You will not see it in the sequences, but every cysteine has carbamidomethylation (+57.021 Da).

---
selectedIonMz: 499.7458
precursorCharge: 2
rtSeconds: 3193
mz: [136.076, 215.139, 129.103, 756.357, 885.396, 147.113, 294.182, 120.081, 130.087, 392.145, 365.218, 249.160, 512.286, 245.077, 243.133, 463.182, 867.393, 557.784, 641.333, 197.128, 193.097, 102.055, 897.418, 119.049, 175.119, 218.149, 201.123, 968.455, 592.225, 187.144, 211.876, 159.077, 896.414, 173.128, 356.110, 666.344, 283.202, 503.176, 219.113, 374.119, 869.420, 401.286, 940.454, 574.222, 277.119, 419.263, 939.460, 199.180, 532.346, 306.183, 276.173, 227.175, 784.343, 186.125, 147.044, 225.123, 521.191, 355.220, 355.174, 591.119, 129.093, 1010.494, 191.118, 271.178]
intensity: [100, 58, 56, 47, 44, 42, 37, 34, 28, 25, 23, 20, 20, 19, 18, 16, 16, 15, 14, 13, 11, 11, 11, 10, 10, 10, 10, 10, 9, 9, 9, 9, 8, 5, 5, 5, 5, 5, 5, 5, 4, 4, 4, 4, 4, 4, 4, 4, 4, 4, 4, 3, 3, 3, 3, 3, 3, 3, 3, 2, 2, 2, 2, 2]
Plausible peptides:
#1 IEDEFAFK (99%)
Elemental formula: C47H67N9O15 | Precursor error: +1.4 ppm | Backbone bonds with an ion: 7 of 7 | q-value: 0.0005 | Source protein: Oxidoreductase, NAD/FAD binding subunit (CD630_01760, Q18CR6) | Observed mass: 997.477 Da | Order not fixed by the main ion series: none
Fragment assignments: {"147.113": "y1", "294.182": "y2", "365.218": "y3", "512.286": "y4", "641.333": "y5", "756.357": "y6", "885.396": "y7", "243.133": "b2", "129.103": "y1-H2O", "130.087": "y1-NH3", "276.173": "y2-H2O", "867.393": "y7-H2O", "225.123": "b2-H2O", "215.139": "a2", "191.118": "FA-CO internal", "219.113": "FA internal", "245.077": "ED internal", "277.119": "EF internal", "356.110": "EDE-H2O internal", "374.119": "EDE internal", "392.145": "DEF internal", "463.182": "DEFA internal", "521.191": "EDEF internal", "102.055": "immonium E", "120.081": "immonium F"}

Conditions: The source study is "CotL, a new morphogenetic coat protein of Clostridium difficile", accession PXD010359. In terms of species, the sample is from Clostridioides difficile 630. The sample: strain: 630; material: spores; extract: total spore proteins, urea 8 M. Protease: trypsin. For these measurements the instrument was Q Exactive HF and fragmentation was done by HCD.